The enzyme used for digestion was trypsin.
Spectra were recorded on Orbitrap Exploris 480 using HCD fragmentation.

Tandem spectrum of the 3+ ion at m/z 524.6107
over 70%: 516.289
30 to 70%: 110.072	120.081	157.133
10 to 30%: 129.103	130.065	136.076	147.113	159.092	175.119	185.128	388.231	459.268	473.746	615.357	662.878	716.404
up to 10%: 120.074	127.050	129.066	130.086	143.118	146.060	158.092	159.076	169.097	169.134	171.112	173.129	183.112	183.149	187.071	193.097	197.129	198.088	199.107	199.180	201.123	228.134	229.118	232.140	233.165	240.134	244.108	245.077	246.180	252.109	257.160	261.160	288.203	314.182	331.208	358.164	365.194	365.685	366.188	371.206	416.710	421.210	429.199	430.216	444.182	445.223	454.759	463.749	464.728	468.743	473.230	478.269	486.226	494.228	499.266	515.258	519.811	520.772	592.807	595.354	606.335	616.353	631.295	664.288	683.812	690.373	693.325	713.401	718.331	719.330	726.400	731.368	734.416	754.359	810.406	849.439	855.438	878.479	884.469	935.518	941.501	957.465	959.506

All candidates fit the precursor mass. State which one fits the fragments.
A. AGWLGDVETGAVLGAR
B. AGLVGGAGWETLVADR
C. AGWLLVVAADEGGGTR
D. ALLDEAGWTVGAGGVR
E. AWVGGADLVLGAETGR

Best fit: D
Matched b and y ions per candidate: 2 for A, 2 for B, 2 for C, 10 for D and 2 for E.

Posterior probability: 99%
Assigned peaks: a2 = 157.133; y1-NH3 = 158.092; imm. W = 159.092; y1 = 175.119; b2 = 185.128; int. VGA = 228.134; y2-NH3 = 257.160; y3-NH3 = 314.182; y3 = 331.208; y4-NH3 = 371.206; y4 = 388.231; int. LDEA = 429.199; y5 = 459.268; y6-NH3 = 499.266; y6 = 516.289; y7 = 615.357; y8 = 716.404; y9-H2O = 884.469; y10-H2O = 941.501; b9 = 957.465; y10 = 959.506